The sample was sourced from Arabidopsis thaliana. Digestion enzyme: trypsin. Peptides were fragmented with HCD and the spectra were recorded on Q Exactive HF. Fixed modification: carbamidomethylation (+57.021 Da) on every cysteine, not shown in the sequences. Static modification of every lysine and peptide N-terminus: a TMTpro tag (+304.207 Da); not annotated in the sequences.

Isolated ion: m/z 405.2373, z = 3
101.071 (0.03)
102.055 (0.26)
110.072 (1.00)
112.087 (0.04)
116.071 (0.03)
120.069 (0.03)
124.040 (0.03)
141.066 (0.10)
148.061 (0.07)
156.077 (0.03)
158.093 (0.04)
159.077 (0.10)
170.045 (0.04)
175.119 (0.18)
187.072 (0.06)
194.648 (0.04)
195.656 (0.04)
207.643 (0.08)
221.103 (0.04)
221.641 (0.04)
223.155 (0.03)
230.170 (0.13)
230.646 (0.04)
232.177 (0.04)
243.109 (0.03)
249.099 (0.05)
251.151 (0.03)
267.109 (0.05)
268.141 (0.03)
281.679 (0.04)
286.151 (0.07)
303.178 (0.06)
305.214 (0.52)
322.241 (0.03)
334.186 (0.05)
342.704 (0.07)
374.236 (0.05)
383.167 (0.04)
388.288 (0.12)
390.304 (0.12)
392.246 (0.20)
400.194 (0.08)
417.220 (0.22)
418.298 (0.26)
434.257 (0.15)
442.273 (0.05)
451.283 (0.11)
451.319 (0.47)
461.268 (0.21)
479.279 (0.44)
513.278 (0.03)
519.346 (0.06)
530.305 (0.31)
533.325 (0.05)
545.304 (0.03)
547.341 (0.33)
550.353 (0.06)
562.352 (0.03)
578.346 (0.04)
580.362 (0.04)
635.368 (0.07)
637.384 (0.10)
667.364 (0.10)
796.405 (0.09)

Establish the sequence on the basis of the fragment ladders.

The precursor is at m/z 405.2373, its charge is 3+, and its neutral mass is 1212.690 Da.

In the y series, reading runs from the C-terminus and begins at water plus a proton (19.018):
y1 175.119: +156.101 = R
y2 303.178: +128.059 = Q
y3 417.220: +114.042 = N
y4 530.305: +113.085 = L/I
y5 667.364: +137.059 = H
y6 796.405: +129.041 = E
Last y -> MH+ (whole peptide): 417.29 = L/I with the terminal +304.21

Here is the b series, read from the N-terminus and starting from a proton (1.007):
b1 418.298: +417.291 = L/I with the terminal +304.21
b2 547.341: +129.043 = E

For the matched peptide, IEHLNQR, the calculated mass is 1212.690 Da. The ladders do not distinguish L from I.

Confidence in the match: very strong, 99%
Labelled peaks: y1 at 175.119, y2 at 303.178, y3 at 417.220, y4 at 530.305, y5 at 667.364, y5^2+ at 334.186, y6 at 796.405, b1 at 418.298, b2 at 547.341, b3^2+ at 342.704, y1-NH3 at 158.093, y2-NH3 at 286.151, y3-NH3 at 400.194, y4-NH3 at 513.278, a1 at 390.304, a2 at 519.346, internal HL-CO at 223.155, internal NQ at 243.109, internal EH-H2O at 249.099, internal HL at 251.151, internal EH at 267.109, Imm-Q at 101.071, Imm-E at 102.055, Imm-H at 110.072, Imm-R-NH3 at 112.087, intact tag at 305.214